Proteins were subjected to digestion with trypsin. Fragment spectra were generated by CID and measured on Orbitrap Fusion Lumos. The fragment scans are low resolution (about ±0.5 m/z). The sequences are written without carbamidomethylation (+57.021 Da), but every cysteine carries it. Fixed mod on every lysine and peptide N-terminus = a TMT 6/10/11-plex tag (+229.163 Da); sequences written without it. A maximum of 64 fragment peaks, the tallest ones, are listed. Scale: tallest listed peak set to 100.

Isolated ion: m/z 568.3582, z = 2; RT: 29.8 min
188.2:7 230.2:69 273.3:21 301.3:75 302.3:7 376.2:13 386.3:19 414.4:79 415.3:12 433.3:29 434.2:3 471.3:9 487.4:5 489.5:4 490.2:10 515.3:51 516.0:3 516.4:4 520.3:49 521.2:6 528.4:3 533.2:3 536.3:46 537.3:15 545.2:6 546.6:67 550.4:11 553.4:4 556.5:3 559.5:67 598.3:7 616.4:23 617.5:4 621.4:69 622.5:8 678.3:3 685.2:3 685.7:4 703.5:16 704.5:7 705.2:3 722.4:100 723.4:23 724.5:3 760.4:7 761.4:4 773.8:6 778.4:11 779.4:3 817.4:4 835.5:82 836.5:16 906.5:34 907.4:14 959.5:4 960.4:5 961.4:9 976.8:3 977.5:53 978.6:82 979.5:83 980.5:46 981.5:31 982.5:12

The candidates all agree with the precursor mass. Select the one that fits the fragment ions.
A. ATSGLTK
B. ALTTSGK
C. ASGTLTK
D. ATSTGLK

Which one? B, ALTTSGK. The b and y ion matches total 6 for A, 12 for B, 5 for C and 6 for D.

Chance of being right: 99%
Labelled peaks:
  376.2 y1
  433.3 y2
  520.3 y3
  621.4 y4
  722.4 y5
  835.5 y6
  301.3 b1
  414.4 b2
  515.3 b3
  616.4 b4
  703.5 b5
  760.4 b6
  598.3 b4-18
  273.3 a1
  386.3 a2
  487.4 a3
  559.5 parent-18^2
  434.2 y2 iso1
  521.2 y3 iso1
  617.5 b4 iso1
  622.5 y4 iso1
  723.4 y5 iso1
  761.4 b6 iso1
  836.5 y6 iso1